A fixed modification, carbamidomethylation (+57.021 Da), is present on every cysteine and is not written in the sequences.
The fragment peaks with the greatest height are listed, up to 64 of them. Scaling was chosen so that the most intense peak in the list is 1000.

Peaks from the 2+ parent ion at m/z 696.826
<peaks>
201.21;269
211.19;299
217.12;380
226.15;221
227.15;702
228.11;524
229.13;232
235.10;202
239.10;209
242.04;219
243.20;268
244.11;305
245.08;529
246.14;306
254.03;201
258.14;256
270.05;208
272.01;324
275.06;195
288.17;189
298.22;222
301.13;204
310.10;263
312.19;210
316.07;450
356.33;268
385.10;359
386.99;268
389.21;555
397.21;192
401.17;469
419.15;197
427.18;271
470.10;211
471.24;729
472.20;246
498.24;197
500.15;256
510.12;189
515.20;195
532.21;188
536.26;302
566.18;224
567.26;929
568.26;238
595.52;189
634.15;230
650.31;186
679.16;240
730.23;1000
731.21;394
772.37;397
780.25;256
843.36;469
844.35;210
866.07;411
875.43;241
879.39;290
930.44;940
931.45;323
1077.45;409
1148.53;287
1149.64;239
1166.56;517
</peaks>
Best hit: EDAFSLYGFSTR
Reliability: 99%
Elemental formula: C63H89N15O21
Monoisotopic mass: 1391.6357 Da
Source protein: Holliday junction branch migration complex subunit RuvA (ruvA, O05392)
Protein's organism: Bacillus subtilis
Measured neutral mass: 1391.637 Da
Order not fixed by the main ion series: E1-D2, F9-R12
Peaks accounted for: 510.12 -> y4, 567.26 -> y5, 730.23 -> y6, 843.36 -> y7, 930.44 -> y8, 1077.45 -> y9, 1148.53 -> y10, 245.08 -> b2, 316.07 -> b3, 258.14 -> y2-H2O, 532.21 -> b5-H2O, 217.12 -> a2, 288.17 -> a3, 568.26 -> y5 iso1, 731.21 -> y6 iso1, 844.35 -> y7 iso1, 931.45 -> y8 iso1, 1149.64 -> y10 iso1

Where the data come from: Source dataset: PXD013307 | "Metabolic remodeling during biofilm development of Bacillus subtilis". Biological source: Bacillus subtilis subsp. subtilis NCIB 3610 = ATCC 6051 = DSM 10. Conditions of this sample: strain: NCIB 3610; material: pellicle biofilm cells; time: 32 h. The digesting enzyme was trypsin. These are HCD spectra. Fragment masses are of low resolution, good to about 0.5 m/z.